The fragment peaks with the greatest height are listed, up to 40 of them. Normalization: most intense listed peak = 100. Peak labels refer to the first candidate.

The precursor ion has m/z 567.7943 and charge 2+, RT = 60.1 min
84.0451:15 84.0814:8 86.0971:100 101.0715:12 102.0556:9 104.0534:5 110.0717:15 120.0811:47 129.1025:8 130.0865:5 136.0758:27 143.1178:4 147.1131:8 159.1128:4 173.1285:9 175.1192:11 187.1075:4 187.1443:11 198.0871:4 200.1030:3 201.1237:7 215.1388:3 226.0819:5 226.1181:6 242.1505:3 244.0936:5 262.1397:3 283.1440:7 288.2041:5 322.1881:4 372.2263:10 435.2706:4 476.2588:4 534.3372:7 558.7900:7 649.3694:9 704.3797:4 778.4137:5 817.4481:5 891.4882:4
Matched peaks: 84.0451 is imm(E-H2O) | 86.0971 is imm(L/I) | 101.0715 is a1 | 102.0556 is imm(E) | 120.0811 is imm(F) | 175.1192 is y1 | 226.0819 is b2-H2O | 244.0936 is b2 | 322.1881 is y2 | 435.2706 is y3 | 534.3372 is y4 | 558.7900 is p-H2O²⁺ | 649.3694 is y5 | 778.4137 is y6 | 891.4882 is y7
Sequence: QDLEDVLFR
Posterior probability: 99%
Modifications: none; Chemical formula: C50H79N13O17; Matched intensity: 58%; Cleavages seen: 7 of 8

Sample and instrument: The digest was prepared with trypsin. Dissociation method: HCD.